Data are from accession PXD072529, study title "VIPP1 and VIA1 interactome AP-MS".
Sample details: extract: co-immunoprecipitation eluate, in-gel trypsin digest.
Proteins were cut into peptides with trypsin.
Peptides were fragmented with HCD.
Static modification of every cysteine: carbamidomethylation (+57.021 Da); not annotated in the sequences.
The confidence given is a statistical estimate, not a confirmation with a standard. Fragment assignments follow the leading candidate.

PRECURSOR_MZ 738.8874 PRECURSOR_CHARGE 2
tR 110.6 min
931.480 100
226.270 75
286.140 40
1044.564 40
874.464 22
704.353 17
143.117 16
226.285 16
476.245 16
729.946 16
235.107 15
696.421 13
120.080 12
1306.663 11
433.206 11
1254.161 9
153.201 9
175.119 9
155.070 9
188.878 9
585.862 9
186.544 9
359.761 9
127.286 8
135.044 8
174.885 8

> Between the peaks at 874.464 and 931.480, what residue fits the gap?
The distance between the peaks is 57.016, which fits the residue mass of glycine (G), 57.021.

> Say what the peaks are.
120.080 imm(F); 143.117 a2; 175.119 y1; 286.140 b3; 433.206 b4; 476.245 y4; 704.353 y6; 874.464 y8; 931.480 y9; 1044.564 y10; 1306.663 y12

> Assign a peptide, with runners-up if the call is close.
GIDFLGGLIDTAER [99%]